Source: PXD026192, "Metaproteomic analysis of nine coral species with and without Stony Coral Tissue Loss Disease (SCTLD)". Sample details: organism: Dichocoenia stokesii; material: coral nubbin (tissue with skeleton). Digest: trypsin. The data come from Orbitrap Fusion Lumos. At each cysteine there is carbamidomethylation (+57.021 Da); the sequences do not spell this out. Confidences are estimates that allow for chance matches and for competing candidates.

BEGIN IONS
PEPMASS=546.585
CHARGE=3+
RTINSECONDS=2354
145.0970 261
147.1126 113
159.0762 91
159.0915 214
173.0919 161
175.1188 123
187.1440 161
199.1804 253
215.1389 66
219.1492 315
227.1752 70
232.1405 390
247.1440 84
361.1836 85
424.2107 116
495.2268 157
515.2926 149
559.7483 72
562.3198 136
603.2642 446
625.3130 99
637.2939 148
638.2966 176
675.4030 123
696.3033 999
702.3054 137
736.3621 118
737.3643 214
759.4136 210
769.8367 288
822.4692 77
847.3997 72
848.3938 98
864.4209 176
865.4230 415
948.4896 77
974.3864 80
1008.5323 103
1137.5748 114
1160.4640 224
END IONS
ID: VFWSEMRPEEDGR (0.99)
Chemical formula: C71H104N20O23S | Calculated monoisotopic mass: 1636.7304 Da | Cleavages seen: 8 of 12 | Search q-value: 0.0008
Fragment annotation: 696.3033 is y11^2; 603.2642 is y10^2; 232.1405 is y2; 219.1492 is a2; 769.8367 is y12^2; 159.0915 is Imm-W; 495.2268 is y8^2; 702.3054 is y6; 175.1188 is y1; 247.1440 is b2; 559.7483 is y9^2